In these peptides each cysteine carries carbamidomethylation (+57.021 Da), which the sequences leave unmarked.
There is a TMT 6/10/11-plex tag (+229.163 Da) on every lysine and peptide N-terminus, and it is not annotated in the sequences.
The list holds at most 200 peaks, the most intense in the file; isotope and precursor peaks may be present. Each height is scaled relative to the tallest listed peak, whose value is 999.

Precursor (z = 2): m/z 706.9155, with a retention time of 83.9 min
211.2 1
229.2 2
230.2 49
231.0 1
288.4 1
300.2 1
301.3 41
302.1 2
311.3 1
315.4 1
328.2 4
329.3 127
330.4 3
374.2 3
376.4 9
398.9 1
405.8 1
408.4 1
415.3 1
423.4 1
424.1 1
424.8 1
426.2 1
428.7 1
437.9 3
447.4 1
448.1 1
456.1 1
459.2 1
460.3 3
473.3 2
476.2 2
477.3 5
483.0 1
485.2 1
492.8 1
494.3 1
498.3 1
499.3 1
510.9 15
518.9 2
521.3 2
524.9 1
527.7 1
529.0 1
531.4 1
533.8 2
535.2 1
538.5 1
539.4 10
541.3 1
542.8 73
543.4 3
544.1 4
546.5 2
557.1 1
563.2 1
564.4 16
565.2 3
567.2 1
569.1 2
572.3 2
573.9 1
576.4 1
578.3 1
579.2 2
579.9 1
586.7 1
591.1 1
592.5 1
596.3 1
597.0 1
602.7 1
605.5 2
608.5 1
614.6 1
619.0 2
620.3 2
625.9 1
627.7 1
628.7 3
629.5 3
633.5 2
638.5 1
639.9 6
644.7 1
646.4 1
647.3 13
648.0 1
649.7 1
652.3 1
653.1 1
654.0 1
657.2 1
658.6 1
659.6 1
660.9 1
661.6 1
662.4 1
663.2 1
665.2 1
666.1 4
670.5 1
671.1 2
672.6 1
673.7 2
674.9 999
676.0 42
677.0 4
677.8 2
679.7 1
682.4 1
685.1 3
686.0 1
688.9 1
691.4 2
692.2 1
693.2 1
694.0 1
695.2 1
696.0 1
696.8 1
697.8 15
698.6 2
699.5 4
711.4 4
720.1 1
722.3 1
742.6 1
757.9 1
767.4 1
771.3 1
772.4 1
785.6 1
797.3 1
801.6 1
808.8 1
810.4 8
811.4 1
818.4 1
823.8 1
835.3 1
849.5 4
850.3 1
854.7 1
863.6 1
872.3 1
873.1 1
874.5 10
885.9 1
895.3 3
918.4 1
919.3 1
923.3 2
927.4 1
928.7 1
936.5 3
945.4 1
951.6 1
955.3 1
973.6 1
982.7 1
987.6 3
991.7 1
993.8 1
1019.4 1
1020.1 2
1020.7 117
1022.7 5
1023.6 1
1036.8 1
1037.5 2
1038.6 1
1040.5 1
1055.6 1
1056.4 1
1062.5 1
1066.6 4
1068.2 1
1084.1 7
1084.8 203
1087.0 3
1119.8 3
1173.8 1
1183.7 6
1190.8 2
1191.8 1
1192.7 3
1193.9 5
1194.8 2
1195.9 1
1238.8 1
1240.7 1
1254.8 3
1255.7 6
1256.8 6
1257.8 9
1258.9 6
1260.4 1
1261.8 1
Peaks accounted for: 301.3 a1, 329.3 b1, 542.8 y7++, 1084.8 y7
Match: VPLYM[Oxidation]STK (prob. 90%)
Mods: oxidation on M5 | Calculated mass: 1411.8151 Da | Protein match: Isocitrate dehydrogenase [NADP] (PAPYR_1538, A0ABQ8USP9) | Protein positions: 206-213 | Taxon: Paratrimastix pyriformis | Observed mass: 1411.816 Da | Residues whose order the peaks leave open: P2-K8

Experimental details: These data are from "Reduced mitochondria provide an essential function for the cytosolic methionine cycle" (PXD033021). The specimen is from Paratrimastix pyriformis. Conditions of this sample: material: cells; tmt channels: differential centrifugation subcellular fractions (LOPIT). The peptides result from digestion with trypsin. The instrument was Orbitrap Fusion, and the fragmentation method was CID. Expect fragment mass errors of up to 0.5 m/z.